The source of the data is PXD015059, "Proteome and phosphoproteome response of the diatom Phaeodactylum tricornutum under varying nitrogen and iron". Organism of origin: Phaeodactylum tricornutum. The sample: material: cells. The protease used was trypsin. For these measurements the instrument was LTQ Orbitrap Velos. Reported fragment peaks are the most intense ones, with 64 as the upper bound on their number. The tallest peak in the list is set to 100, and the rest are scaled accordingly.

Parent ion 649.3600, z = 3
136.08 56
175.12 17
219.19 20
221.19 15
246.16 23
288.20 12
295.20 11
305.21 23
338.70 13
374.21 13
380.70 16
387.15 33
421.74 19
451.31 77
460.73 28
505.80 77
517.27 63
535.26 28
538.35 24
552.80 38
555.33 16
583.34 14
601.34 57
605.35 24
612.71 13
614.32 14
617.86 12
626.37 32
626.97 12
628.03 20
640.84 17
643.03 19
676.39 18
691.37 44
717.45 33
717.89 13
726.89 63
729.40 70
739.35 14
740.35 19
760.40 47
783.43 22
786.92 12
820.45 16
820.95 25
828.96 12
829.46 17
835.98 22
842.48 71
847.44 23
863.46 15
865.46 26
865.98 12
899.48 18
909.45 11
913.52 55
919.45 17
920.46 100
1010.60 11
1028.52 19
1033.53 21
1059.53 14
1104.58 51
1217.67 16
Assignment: [iTRAQ8plex]-GGSVAEDLALQNIQAR
How sure: 99%
Mods: an iTRAQ 8-plex tag on the N-terminus; Theoretical neutral mass: 1945.0536 Da; Mass error: +2.4 ppm; Explained intensity: 31%; Bond coverage: 10 of 15; Source protein: NAD(+) synthase (glutamine-hydrolyzing) (PTTT1_LOCUS37870, A0A8J9SAK1); Position in protein: 490-505; Residues the ladder does not order: G1-V4, E6-D7, N12-I13
Assigned peaks: 175.12 = y1, 246.16 = y2, 374.21 = y3, 601.34 = y5, 729.40 = y6, 842.48 = y7, 421.74 = y7++, 913.52 = y8, 605.35 = b4, 676.39 = b5, 920.46 = b7, 1033.53 = b8, 1104.58 = b9, 1217.67 = b10